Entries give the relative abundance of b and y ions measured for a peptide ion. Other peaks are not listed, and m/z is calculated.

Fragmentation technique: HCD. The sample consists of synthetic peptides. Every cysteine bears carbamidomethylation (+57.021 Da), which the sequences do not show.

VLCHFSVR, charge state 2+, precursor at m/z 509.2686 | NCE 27
175.119 130 y1
213.160 210 b2
274.187 20 y2
323.177 180 y5²⁺
361.219 150 y3
373.190 140 b3
403.192 999 y6²⁺
459.734 649 y7²⁺
508.288 370 y4
510.249 70 b4
645.347 539 y5
657.318 50 b5
744.350 30 b6
805.377 869 y6
918.461 90 y7

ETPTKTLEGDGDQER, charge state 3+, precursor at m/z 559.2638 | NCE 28
175.119 60 y1
231.098 110 b2
302.638 30 y5²⁺
304.162 60 y2
360.151 40 y6²⁺
388.662 30 y7²⁺
432.220 130 y3
547.247 120 y4
604.269 280 y5
624.297 130 y11²⁺
674.821 140 y12²⁺
686.815 70 b13²⁺
719.295 100 y6
723.347 999 y13²⁺
773.871 20 y14²⁺
776.317 360 y7
905.360 150 y8
1018.444 60 y9
1119.491 80 y10

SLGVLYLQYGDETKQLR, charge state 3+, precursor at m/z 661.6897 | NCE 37
175.119 320 y1
201.123 729 b2
258.145 859 b3
288.203 110 y2
357.213 60 b4
416.262 140 y3
473.751 110 y8²⁺
544.357 130 y4
555.283 240 y9²⁺
619.312 50 y10²⁺
645.404 270 y5
675.854 120 y11²⁺
757.386 120 y12²⁺
774.447 310 y6
889.474 140 y7
946.495 829 y8
948.515 30 y16²⁺
1109.559 999 y9
1237.617 330 y10
1350.701 230 y11
1513.765 60 y12

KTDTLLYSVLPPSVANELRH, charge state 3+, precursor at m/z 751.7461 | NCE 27
156.077 200 y1
425.262 10 y3
461.748 30 b8²⁺
511.282 20 b9²⁺
511.773 40 y9²⁺
559.309 20 b5
560.299 999 y10²⁺
567.824 20 b10²⁺
616.841 50 y11²⁺
668.347 30 y5
672.393 40 b6
739.385 50 y6
791.423 10 y14²⁺
835.456 50 b7
922.488 50 b8
925.485 20 y8
1021.556 150 b9
1022.538 190 y9
1049.581 60 b19²⁺
1119.591 260 y10
1134.641 200 b10

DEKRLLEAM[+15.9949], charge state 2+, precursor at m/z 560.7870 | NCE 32
166.053 999 y1
237.090 549 y2
245.077 60 b2
366.133 40 y3
378.224 30 b6²⁺
438.752 240 y7²⁺
442.745 100 b7²⁺
478.264 210 b8²⁺
479.217 20 y4
503.273 260 y8²⁺
592.301 20 y5
642.357 130 b5
748.402 130 y6
755.441 370 b6
876.497 100 y7
884.484 769 b7
955.521 539 b8

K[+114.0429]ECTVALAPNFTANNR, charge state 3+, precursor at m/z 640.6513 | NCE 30
175.119 20 y1
289.162 20 y2
366.671 30 b5²⁺
372.188 30 b2
402.189 90 b6²⁺
403.205 70 y3
467.230 629 y8²⁺
474.242 190 y4
494.250 40 b8²⁺
502.749 70 y9²⁺
532.218 30 b3
575.290 320 y5
633.266 50 b4
673.332 20 b11²⁺
722.358 330 y6
732.334 160 b5
759.375 20 b13²⁺
803.372 529 b6
836.401 290 y7
916.456 290 b7
933.454 999 y8
987.493 260 b8
1004.491 90 y9
1117.575 30 y10

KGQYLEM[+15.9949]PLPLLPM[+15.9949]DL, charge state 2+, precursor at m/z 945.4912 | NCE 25
394.164 10 y3
491.217 999 y4
538.776 10 b9²⁺
590.330 10 b5
604.301 90 y5
643.844 20 b11²⁺
700.386 20 b12²⁺
719.372 20 b6
814.438 130 y7
866.408 40 b7
879.944 10 b15²⁺
1024.575 20 y9
1076.544 140 b9
1286.681 40 b11
1399.765 250 b12

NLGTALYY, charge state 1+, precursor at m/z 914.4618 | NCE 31
228.134 999 b2
285.156 400 b3
345.145 390 y2
386.203 390 b4
457.241 430 b5
570.325 200 b6

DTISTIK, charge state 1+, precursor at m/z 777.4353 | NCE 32
147.113 338 y1
217.082 405 b2
260.197 472 y2
330.166 621 b3
361.245 526 y3
417.198 310 b4
448.277 999 y4
518.246 135 b5
561.361 230 y5
631.330 40 b6
662.408 297 y6

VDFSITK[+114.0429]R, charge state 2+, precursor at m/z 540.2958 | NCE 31
175.119 120 y1
215.103 350 b2
316.198 20 y4²⁺
359.714 30 y5²⁺
362.171 60 b3
417.257 100 y2
433.248 160 y6²⁺
449.203 40 b4
490.762 20 y7²⁺
518.305 689 y3
631.389 480 y4
718.421 999 y5
865.489 699 y6
980.516 460 y7

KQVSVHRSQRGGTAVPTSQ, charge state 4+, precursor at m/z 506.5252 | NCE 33
147.076 909 y1
234.108 569 y2
257.161 20 b2
335.156 10 y3
356.229 20 b3
432.209 60 y4
474.596 10 b13³⁺
487.257 20 y10²⁺
498.275 240 b14³⁺
531.297 969 b15³⁺
563.648 130 b16³⁺
597.331 150 b17³⁺
626.342 20 b18³⁺
711.390 10 b13²⁺
746.908 290 b14²⁺
796.442 999 b15²⁺
895.493 30 b17²⁺

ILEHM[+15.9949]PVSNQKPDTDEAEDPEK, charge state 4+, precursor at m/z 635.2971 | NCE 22
227.175 122 b2
344.661 97 y6²⁺
373.208 122 y3
418.720 268 b7²⁺
462.236 49 b8²⁺
466.696 49 y8²⁺
488.235 97 y4
574.610 146 b15³⁺
617.278 195 y5
617.625 244 b16³⁺
633.625 49 y17³⁺
640.312 73 b5
641.304 97 b17³⁺
687.307 49 y12²⁺
688.315 244 y6
722.660 49 b19³⁺
728.323 49 y19³⁺
771.338 536 y20³⁺
803.898 49 b14²⁺
808.358 146 y14²⁺
809.032 390 y21³⁺
817.357 97 y7
836.433 49 b7
851.874 999 y15²⁺
861.412 244 b15²⁺
925.933 244 b16²⁺
949.934 49 y17²⁺
961.452 73 b17²⁺
1245.512 73 y11

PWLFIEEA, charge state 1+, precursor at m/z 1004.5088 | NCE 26
219.098 20 y2
284.139 689 b2
348.140 70 y3
397.223 999 b3
461.224 30 y4
544.292 939 b4
608.293 70 y5
657.376 400 b5
721.377 50 y6
786.419 360 b6
907.456 20 y7
915.461 260 b7